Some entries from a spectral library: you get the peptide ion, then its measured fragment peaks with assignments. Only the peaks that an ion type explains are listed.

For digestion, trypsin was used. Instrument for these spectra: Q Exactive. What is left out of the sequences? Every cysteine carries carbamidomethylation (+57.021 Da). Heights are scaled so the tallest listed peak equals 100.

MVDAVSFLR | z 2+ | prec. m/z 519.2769
175.118	15	y1
203.120	79	a2
231.115	12	b2
235.106	6	internal-SF
286.138	4	internal-VDA
346.141	11	b3
522.301	22	y4
621.370	13	y5
692.406	27	y6
807.432	100	y7
906.502	15	y8
Certainty: 99%

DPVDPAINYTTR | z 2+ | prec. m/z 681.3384
175.118	2	y1
185.091	17	a2
213.085	21	b2
284.121	2	internal-DPA
294.143	6	b3-H2O
312.153	26	b3
427.180	29	b4
468.247	9	y8++
654.316	11	y5
767.398	6	y6
838.436	6	y7
935.488	100	y8
1050.515	28	y9
1149.586	5	y10
Certainty: 99%

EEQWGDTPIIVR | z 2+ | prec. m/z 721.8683
159.090	13	immonium W
175.118	32	y1
183.148	3	internal-PI-CO
211.142	7	internal-PI
241.080	23	b2-H2O
258.107	3	internal-EQ
274.185	13	y2
369.138	32	b3-H2O
387.149	17	b3
387.268	7	y3
583.814	12	y10-H2O++
597.404	40	y5
698.451	46	y6
813.480	19	y7
870.499	100	y8
1056.577	56	y9
Certainty: 99%